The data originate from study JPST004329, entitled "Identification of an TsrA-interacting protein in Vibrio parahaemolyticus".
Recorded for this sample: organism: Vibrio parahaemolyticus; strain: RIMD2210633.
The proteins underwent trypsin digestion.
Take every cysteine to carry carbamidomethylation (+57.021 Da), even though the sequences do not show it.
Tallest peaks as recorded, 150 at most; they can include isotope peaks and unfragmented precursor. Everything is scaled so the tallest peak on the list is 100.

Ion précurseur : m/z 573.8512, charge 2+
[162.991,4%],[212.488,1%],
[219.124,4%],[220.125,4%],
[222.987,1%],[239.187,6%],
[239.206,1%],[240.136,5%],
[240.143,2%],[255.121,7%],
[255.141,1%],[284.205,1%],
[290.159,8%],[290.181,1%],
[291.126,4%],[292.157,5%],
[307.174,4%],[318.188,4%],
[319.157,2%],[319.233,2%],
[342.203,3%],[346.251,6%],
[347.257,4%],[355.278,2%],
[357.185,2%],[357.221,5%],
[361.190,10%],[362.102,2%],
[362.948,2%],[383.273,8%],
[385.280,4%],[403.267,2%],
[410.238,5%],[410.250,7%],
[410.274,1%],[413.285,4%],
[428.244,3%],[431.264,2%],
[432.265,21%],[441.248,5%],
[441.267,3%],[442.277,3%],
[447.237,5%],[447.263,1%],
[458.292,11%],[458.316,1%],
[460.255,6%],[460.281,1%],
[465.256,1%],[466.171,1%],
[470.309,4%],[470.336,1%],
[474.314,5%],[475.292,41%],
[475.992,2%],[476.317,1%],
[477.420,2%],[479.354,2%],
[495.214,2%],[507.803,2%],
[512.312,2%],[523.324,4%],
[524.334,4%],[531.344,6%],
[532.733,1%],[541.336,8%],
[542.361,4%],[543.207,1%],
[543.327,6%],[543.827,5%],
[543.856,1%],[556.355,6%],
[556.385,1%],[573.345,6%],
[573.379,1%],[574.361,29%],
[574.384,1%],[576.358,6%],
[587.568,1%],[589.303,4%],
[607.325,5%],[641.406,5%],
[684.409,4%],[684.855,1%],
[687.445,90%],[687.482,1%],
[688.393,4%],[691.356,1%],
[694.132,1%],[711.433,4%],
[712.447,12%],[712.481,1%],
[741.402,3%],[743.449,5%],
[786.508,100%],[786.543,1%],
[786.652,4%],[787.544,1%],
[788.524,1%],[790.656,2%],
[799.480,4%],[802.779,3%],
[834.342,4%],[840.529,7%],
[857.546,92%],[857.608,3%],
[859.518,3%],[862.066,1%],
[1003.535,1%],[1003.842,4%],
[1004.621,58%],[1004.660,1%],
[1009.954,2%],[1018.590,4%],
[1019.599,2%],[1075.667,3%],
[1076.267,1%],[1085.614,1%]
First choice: AAFAVLVEKAK (prob. 99%)
Modified residues: none
Precursor mass error: +6.1 ppm
Explained intensity: 57%
Order not fixed by the main ion series: L6-V7, K9-K11
Assignments: 342.203 int LVE, 346.251 y3, 361.190 b4, 432.265 a5, 460.255 b5, 475.292 y4, 556.355 y5-H2O, 687.445 y6, 786.508 y7, 840.529 y8-NH3, 857.546 y8, 1004.621 y9, 1075.667 y10